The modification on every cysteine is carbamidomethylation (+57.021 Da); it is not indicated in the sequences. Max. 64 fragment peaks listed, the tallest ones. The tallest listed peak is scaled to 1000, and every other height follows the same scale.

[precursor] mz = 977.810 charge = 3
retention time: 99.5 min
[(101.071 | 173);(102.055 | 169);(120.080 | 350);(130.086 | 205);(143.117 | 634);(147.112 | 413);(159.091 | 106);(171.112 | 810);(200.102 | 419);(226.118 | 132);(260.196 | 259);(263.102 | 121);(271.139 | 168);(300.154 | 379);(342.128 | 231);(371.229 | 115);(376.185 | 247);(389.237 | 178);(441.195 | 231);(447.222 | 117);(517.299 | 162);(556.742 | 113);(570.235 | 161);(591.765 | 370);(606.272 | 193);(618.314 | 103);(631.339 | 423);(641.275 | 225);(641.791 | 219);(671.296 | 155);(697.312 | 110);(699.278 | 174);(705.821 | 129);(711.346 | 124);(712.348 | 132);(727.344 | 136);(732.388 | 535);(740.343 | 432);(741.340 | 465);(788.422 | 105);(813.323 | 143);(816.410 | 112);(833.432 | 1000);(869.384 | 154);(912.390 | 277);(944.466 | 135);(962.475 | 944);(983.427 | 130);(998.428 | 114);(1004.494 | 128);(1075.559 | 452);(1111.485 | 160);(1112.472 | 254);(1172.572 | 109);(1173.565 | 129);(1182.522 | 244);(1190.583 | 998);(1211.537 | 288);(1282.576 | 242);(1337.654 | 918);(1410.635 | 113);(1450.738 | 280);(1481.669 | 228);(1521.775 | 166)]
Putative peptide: GLEPDEVEENVAQALFDLETTNQELK
Match probability: 99%
Modified residues: none | Chemical formula: C126H199N31O49 | Theoretical neutral mass: 2930.4033 Da | Observed mass: 2930.408 Da | Order not fixed by the main ion series: G1-L2, P4-E6
Identified fragments: 147.112 (y(1)+), 260.196 (y(2)+), 389.237 (y(3)+), 517.299 (y(4)+), 631.339 (y(5)+), 732.388 (y(6)+), 833.432 (y(7)+), 962.475 (y(8)+), 1075.559 (y(9)+), 1190.583 (y(10)+), 1337.654 (y(11)+), 1450.738 (y(12)+), 1521.775 (y(13)+), 171.112 (b(2)+), 300.154 (b(3)+), 641.275 (b(6)+), 740.343 (b(7)+), 869.384 (b(8)+), 998.428 (b(9)+), 1112.472 (b(10)+), 1211.537 (b(11)+), 1282.576 (b(12)+), 1410.635 (b(13)+), 1481.669 (b(14)+), 130.086 (y(1)-NH3+), 371.229 (y(3)-H2O+), 816.410 (y(7)-NH3+), 944.466 (y(8)-H2O+), 1172.572 (y(10)-H2O+), 1173.565 (y(10)-NH3+), 143.117 (a(2)+), 712.348 (a(7)+), 200.102 (int. AQ), 263.102 (int. FD), 271.139 (int. AQA), 342.128 (int. EPD), 376.185 (int. LFD), 441.195 (int. PDEV), 447.222 (int. ALFD), 570.235 (int. PDEVE), 699.278 (int. PDEVEE), 101.071 (Q immonium), 102.055 (E immonium), 120.080 (F immonium)
Probable co-eluting peptide: M(ox)TPQPGVPAEEAGAAVAAESSTGTWTTVWTDGLTNLDR (4+, m/z 976.72): 618.314 (y(5)+), 727.344 (b(7)+), 788.422 (y(7)+), 1004.494 (y(9)+)

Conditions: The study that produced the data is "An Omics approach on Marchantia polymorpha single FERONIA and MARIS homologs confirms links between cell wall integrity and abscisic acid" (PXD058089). Derived from Marchantia polymorpha. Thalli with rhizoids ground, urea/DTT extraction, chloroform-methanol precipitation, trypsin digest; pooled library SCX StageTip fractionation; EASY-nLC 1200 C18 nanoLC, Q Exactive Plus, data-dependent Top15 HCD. Sample details: run type: fraction series; material: thallus with rhizoids; pooled conditions: Tak-1, Tak-2, Mpfer-1, Mpmri-1; extract: strong cation exchange fractionation; fraction: SCX fraction 6. Digest: trypsin. Instrument: Q Exactive Plus (fragmentation by HCD).